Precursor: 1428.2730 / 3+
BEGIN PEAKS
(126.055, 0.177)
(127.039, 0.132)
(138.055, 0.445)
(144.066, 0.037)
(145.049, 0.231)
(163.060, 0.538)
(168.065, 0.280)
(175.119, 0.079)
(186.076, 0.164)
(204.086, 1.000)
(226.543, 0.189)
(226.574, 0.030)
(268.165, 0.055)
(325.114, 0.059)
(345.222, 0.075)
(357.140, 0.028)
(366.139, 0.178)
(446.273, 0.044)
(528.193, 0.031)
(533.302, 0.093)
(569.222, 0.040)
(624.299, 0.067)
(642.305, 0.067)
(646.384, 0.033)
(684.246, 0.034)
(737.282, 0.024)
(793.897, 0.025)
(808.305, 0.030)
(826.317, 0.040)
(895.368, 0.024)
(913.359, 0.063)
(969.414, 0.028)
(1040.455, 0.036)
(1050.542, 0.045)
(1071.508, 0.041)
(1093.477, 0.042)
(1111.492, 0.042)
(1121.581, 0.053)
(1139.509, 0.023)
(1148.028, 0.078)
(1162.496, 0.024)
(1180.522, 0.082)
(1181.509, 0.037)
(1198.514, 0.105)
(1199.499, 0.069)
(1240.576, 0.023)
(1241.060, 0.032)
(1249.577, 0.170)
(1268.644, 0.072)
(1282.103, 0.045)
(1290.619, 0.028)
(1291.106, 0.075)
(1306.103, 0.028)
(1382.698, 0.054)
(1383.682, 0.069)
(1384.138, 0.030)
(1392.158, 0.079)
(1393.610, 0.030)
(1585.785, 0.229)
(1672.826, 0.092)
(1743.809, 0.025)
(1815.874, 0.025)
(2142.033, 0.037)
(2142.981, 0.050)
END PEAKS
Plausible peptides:
#1 ATLPDGSPDDAASPGYFASN(+1702.58)LSTGIR (probable, 90%)
Formula: C175H276N32O91; Error: +0.4 ppm; Explained intensity: 55%; Cleavages seen: 11 of 25; Protein: Glycoside hydrolase family 92 protein (FOMPIDRAFT_62080, S8F5G2); Position in protein: 113-138; Observed mass: 4281.797 Da; Order not fixed by the main ion series: A1-L3, P4-S7, P8-D10, P14-N20, G24-I25
Fragment matches:
HexNAc fragment oxonium 138.055
HexNAc fragment oxonium 144.066
HexNAc-2H2O oxonium 168.065
y1 175.119
HexNAc-H2O oxonium 186.076
HexNAc oxonium 204.086
b3-H2O 268.165
y3 345.222
int. PDGS 357.140
HexHexNAc oxonium 366.139
y4 446.273
Hex2HexNAc oxonium 528.193
y5 533.302
int. PDGSPD 569.222
b7-H2O 624.299
b7 642.305
y6 646.384
b10 969.414
b11 1040.455
b12-H2O 1093.477
b12 1111.492
y23-NH3++ 1139.509
y23++ 1148.028
b13-H2O 1180.522
b13 1198.514
y12-NH3 1268.644
Y0++ 1290.619
y13 1382.698
Y1++ 1392.158

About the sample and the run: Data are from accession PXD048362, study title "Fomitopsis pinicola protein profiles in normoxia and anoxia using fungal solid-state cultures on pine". Species: Fomitopsis pinicola. The protein sample was treated with trypsin for digestion. Instrument: Orbitrap Exploris 480.